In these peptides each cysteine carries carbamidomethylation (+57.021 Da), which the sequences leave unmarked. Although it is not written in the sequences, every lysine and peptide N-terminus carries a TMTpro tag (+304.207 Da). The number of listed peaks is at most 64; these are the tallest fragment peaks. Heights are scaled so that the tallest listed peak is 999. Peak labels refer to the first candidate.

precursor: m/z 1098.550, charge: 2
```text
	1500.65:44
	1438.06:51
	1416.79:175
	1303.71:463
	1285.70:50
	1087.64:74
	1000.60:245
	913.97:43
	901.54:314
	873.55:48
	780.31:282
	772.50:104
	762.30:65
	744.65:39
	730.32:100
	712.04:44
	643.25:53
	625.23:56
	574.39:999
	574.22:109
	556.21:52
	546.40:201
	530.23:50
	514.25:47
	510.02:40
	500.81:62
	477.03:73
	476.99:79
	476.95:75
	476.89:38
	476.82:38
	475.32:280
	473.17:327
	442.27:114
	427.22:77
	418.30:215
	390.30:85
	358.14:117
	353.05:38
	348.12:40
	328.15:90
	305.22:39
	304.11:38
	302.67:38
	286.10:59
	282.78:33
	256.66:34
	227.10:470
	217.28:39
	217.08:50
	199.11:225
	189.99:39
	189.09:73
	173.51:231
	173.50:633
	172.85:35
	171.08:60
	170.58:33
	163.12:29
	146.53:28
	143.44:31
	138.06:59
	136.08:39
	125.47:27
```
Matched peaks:
y7: 780.31
b1 +L: 418.30
b2 +G: 475.32
b3 +V: 574.39
b5 +PT: 772.50
b6 +E: 901.54
b7 +V: 1000.60
b8 +S: 1087.64
b10 +TD: 1303.71
b11 +I: 1416.79
y2-18: 189.09
y7-18: 762.30
b10-18: 1285.70
a1: 390.30
a3: 546.40
a6: 873.55
internal PT: 199.11
internal TD: 217.08
internal PE: 227.10
internal STD-18: 286.10
internal STD: 304.11
internal PTE: 328.15
internal MDT: 348.12
internal PEM: 358.14
internal VPTE: 427.22
internal PEMD: 473.17
internal PTEVS: 514.25
internal PEMDT: 574.22
intact tag: 305.22
Peptide call: LGVPTEVSTDIPEMDTST [99%]
Modifications: only the fixed ones
Intensity explained: 68%
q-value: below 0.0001
Observed mass: 2195.085 Da
Residues whose order the peaks leave open: P4-T5, T9-D10, P12-T18

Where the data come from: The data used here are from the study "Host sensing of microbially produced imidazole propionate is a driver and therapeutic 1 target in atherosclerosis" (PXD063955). Sample source (organism): Mus musculus. Protease for the digest: trypsin. Spectra were recorded on Orbitrap Fusion using HCD fragmentation.